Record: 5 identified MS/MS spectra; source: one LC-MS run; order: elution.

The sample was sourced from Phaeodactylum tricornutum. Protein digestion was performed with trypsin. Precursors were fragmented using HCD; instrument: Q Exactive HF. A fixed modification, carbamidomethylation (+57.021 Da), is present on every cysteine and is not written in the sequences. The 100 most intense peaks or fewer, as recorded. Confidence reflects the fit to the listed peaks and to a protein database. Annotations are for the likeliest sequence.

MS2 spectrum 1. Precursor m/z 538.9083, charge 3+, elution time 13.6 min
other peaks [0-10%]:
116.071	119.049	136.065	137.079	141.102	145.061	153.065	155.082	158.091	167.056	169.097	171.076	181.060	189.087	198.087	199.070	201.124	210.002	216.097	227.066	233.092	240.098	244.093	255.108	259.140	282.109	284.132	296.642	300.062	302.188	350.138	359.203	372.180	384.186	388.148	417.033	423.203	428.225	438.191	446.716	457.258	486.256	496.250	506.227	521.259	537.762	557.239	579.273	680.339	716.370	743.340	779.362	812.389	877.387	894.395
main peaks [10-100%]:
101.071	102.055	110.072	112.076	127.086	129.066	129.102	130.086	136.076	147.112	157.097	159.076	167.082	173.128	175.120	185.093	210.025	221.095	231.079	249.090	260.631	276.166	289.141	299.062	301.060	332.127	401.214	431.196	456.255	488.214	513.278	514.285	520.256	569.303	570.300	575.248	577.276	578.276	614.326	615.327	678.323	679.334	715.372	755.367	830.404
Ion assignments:
175.120 → y1+
276.166 → y2+
423.203 → y3+
520.256 → y4+
260.631 → y4++
577.276 → y5+
289.141 → y5++
678.323 → y6+
779.362 → y7+
894.395 → y8+
249.090 → b2+
350.138 → b3+
506.227 → b5+
158.091 → y1-NH3+
259.140 → y2-NH3+
359.203 → y3-CH4SO+
456.255 → y4-CH4SO+
513.278 → y5-CH4SO+
614.326 → y6-CH4SO+
715.372 → y7-CH4SO+
830.404 → y8-CH4SO+
877.387 → y8-NH3+
185.093 → b2-CH4SO+
231.079 → b2-H2O+
332.127 → b3-H2O+
431.196 → b4-H2O+
488.214 → b5-H2O+
575.248 → b6-H2O+
221.095 → a2+
388.148 → int(GSQD)
101.071 → imm Q
457.258 → y4-CH4SO+ isotope
514.285 → y5-CH4SO+ isotope
521.259 → y4+ isotope
578.276 → y5+ isotope
615.327 → y6-CH4SO+ isotope
716.370 → y7-CH4SO+ isotope
Candidate sequences: {"M(ox)TTVGSQDTTGPM(ox)TR": 0.99}

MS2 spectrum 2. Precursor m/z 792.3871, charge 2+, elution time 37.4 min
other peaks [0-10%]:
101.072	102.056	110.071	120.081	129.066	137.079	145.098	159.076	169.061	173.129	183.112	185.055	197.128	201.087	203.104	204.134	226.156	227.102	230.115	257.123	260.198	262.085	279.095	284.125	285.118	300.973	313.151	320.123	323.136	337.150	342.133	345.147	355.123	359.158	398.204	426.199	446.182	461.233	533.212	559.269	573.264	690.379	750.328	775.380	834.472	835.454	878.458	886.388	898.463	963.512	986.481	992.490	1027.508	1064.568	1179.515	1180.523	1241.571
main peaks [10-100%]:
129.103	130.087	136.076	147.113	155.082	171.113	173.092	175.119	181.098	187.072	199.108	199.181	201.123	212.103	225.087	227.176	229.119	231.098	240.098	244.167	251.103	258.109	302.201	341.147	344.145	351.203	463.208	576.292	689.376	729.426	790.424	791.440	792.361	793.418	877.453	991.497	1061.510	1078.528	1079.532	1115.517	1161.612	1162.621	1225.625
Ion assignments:
147.113 → y1+
260.198 → y2+
898.463 → y8+
1027.508 → y9+
1225.625 → y11+
187.072 → b2+
258.109 → b3+
359.158 → b4+
129.103 → y1-H2O+
130.087 → y1-NH3+
834.472 → y8-CH4SO+
963.512 → y9-CH4SO+
1064.568 → y10-CH4SO+
1161.612 → y11-CH4SO+
169.061 → b2-H2O+
240.098 → b3-H2O+
341.147 → b4-H2O+
102.056 → a1+
159.076 → a2+
230.115 → a3+
262.085 → int(GGM(ox))
136.076 → imm Y
137.079 → imm Y isotope
1162.621 → y11-CH4SO+ isotope
Candidate sequences: {"EGATPTEGGM(ox)TLYLK": 0.99}

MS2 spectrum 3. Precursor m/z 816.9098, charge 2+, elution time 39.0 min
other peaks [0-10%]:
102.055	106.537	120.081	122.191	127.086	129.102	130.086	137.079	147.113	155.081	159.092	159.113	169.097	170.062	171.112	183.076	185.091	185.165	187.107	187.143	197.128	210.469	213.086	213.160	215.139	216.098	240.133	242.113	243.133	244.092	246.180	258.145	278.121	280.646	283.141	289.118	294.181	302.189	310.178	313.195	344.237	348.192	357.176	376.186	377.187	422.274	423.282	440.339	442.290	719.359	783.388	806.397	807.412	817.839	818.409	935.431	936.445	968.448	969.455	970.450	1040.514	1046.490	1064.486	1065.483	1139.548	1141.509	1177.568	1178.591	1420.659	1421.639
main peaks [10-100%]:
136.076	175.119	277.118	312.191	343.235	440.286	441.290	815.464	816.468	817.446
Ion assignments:
175.119 → y1+
719.359 → y7+
806.397 → y8+
935.431 → y9+
1064.486 → y10+
1177.568 → y11+
1420.659 → y14+
213.160 → b2+
1046.490 → y10-H2O+
185.165 → a2+
102.055 → imm E
1065.483 → y10+ isotope
Candidate sequences: {"VIGDAIEESSGGEITR": 0.90}

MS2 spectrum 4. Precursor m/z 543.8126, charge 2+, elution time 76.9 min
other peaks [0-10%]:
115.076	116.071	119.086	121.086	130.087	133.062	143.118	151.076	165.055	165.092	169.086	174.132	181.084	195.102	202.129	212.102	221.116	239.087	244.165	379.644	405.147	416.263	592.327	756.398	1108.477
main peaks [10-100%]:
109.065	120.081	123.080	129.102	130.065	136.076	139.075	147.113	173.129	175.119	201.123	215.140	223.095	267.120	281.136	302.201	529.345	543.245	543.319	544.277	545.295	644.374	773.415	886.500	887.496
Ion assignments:
175.119 → y1+
416.263 → y3+
529.345 → y4+
644.374 → y5+
773.415 → y6+
886.500 → y7+
201.123 → b2+
173.129 → a2+
174.132 → a2+ isotope
202.129 → b2+ isotope
887.496 → y7+ isotope
Candidate sequences: {"SILEDLQLR": 0.99}

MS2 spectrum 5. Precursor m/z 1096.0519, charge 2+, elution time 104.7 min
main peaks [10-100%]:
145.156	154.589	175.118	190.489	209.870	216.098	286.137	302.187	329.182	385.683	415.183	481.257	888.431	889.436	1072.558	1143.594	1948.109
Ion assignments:
175.118 → y1+
888.431 → y8+
1072.558 → y10+
1143.594 → y11+
216.098 → b2+
329.182 → b3+
889.436 → y8+ isotope
Candidate sequences: {"TNIIDSFEQAAIPTVTDAER": 0.90}